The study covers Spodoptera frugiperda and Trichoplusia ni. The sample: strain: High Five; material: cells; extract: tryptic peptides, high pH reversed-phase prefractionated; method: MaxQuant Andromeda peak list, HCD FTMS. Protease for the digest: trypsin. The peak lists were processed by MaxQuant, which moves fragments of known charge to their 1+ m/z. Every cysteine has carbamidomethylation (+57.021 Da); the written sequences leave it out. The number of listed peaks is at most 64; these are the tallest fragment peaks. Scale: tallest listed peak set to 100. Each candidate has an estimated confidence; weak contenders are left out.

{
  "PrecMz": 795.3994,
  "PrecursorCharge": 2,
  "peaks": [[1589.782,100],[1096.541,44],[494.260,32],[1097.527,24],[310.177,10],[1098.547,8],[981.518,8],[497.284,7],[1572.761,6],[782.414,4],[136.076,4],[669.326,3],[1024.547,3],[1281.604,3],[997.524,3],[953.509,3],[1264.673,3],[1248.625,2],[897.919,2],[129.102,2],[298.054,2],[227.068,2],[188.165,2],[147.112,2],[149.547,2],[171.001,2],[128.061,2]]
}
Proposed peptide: RANPTELAQDPSYK
How sure: confident
Precursor mass error: -0.2 ppm; Source protein: Replication termination factor 2 (LOC113496500, A0A7E5VTA5); Residues: 272-285; Protein's organism: Trichoplusia ni; Observed mass: 1588.784 Da; Residues whose order the peaks leave open: R1-N3, P4-E6, A8-Q9, P11-S12
Peak assignments: y1 at 147.112; y2 at 310.177; y4 at 494.260; y11 at 1248.625; b6 at 669.326; b7 at 782.414; b9 at 981.518; b10 at 1096.541; y1-H2O at 129.102; imm Y at 136.076